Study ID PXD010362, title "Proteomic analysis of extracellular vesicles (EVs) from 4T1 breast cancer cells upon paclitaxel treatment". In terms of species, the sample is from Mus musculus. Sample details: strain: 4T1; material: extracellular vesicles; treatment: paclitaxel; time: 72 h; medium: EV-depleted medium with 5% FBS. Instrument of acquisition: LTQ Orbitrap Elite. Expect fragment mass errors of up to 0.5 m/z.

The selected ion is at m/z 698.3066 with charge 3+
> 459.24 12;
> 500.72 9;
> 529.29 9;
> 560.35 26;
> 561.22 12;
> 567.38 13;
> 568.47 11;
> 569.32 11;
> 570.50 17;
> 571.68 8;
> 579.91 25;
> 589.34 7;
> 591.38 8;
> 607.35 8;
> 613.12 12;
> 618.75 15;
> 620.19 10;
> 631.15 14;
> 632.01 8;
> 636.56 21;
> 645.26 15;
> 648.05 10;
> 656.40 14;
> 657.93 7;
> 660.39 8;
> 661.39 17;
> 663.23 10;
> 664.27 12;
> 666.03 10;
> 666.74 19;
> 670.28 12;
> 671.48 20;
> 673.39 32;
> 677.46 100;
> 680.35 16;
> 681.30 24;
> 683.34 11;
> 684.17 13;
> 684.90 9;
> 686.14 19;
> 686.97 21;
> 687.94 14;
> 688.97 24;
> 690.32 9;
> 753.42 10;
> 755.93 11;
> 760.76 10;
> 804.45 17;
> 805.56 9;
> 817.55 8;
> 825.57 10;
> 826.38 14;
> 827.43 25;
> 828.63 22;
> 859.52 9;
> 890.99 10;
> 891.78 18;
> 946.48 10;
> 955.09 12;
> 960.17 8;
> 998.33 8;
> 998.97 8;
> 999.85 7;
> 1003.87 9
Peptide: PSQMEHAMETM(ox)MLTFHR [55%]; PSQMEHAM(ox)ETMMLTFHR [25%]; PSQM(ox)EHAMETMMLTFHR [15%]
Protein match: Protein S100-A10 (S100a10, P08207)
Residues: 2-18
Observed mass: 2091.898 Da
Identified fragments (top candidate): 673.39 = y5, 560.35 = y4, 804.45 = y6, 645.26 = b11 2+, 561.22 = y4 M+1, 955.09 = y15 2+, 459.24 = y3, 825.57 = y13 2+, 890.99 = y14 2+, 805.56 = y6 M+1, 960.17 = b16 2+, 591.38 = y9 2+